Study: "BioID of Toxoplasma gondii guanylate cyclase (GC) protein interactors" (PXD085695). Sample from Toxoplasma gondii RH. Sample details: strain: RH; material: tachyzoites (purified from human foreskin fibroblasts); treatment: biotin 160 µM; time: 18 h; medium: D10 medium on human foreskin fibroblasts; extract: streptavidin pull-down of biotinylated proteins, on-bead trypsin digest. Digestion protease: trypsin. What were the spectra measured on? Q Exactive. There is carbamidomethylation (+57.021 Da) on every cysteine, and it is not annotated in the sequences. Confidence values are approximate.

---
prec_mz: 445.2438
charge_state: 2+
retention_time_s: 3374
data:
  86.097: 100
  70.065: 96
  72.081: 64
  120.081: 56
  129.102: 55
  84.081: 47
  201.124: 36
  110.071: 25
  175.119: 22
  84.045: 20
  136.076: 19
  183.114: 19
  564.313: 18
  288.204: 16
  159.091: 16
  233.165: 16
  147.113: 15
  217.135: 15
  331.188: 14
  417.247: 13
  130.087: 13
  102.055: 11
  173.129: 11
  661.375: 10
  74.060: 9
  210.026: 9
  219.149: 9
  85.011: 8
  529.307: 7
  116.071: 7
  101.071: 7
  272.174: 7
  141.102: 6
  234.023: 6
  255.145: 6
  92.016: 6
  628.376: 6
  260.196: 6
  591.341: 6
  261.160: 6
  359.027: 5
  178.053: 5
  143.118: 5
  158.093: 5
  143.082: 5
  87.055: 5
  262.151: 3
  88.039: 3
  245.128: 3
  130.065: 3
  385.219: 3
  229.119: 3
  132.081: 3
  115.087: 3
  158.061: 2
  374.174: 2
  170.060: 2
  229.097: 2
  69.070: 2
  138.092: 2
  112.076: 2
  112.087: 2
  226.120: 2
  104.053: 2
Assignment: EVPFEIR - probable
Mods: none | Mass error: +2.8 ppm | Precursor neutral mass: 888.473 Da
Fragment ions:
70.07 → imm P
72.08 → imm V
84.05 → imm E-H2O
86.10 → imm L/I
102.06 → a1
112.09 → imm R-NH3
120.08 → imm F
158.09 → y1-NH3
175.12 → y1
201.12 → a2
217.14 → PF-CO internal
229.12 → b2
245.13 → PF internal
288.20 → y2
331.19 → y5++
374.17 → PFE internal
417.25 → y3
564.31 → y4
661.38 → y5